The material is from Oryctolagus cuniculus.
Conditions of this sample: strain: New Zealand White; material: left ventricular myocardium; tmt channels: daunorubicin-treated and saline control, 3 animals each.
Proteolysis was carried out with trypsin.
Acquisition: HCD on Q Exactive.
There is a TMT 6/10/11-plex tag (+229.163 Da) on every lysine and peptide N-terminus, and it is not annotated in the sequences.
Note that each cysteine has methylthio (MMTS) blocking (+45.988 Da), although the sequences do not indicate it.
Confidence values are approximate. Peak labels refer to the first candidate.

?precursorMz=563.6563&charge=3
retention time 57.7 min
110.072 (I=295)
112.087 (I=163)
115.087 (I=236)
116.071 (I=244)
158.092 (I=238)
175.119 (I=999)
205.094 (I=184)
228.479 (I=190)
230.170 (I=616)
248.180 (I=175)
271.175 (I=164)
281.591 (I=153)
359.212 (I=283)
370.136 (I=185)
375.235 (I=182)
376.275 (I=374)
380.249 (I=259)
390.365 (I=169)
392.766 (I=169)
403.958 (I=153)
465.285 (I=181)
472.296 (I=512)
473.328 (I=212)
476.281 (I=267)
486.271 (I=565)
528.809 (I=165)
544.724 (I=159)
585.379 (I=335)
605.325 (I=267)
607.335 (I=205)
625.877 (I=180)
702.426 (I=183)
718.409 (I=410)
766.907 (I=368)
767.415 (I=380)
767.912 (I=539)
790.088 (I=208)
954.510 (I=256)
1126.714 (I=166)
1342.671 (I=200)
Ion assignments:
R-NH3 immonium: 112.087
y1-NH3+: 158.092
y1+: 175.119
whole tag: 230.170
y2-NH3+: 271.175
b1+: 359.212
y3+: 375.235
b2+: 472.296
y4+: 476.281
b6++: 486.271
b3+: 585.379
y5+: 605.325
b8++: 607.335
y6+: 718.409
b6-NH3+: 954.510
Rank 1: ELIRDDLETSLR - good
Theoretical neutral mass: 1687.9308 Da; Precursor error: +9.6 ppm; Intensity explained: 49%; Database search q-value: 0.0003; Protein: Xin actin binding repeat containing 2 (XIRP2, A0A5F9DJ01); Order not shown by the fragments: R4-D6, S10-L11